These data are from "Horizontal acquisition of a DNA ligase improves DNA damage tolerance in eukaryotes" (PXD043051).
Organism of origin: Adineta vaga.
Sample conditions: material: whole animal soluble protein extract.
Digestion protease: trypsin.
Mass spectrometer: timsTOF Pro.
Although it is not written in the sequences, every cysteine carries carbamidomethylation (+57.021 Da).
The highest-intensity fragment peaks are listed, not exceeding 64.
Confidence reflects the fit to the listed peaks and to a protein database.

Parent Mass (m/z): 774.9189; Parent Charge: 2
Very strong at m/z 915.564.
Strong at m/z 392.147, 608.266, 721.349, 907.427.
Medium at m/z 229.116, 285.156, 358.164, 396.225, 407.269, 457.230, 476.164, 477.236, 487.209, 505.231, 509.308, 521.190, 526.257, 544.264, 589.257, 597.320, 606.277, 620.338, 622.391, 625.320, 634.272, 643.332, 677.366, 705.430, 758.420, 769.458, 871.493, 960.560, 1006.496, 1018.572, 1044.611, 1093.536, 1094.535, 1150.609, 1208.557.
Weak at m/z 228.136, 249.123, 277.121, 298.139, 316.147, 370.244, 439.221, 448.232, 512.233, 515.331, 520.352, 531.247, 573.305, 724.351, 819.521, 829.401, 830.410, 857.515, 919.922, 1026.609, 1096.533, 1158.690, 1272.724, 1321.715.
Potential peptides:
1. FEDLEPLGQILFK, probability 0.99
Modifications: none
Cleavages seen: 7 of 12
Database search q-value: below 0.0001
Observed mass: 1547.823 Da
Annotated peaks:
mz,ion
407.269,y3
520.352,y4
705.430,y6
915.564,y8
1044.611,y9
1272.724,y11
277.121,b2
392.147,b3
505.231,b4
634.272,b5
1026.609,y9-H2O
249.123,a2
477.236,a4
606.277,a5
358.164,int(EDL)
396.225,int(PLGQ)
487.209,int(EDLE)
509.308,int(PLGQI)
622.391,int(PLGQIL)
Probably mixed in: NIGIMFLNEVALGR (2+), giving b2 228.136, b3 285.156, y5 515.331, y7 758.420, y9 1018.572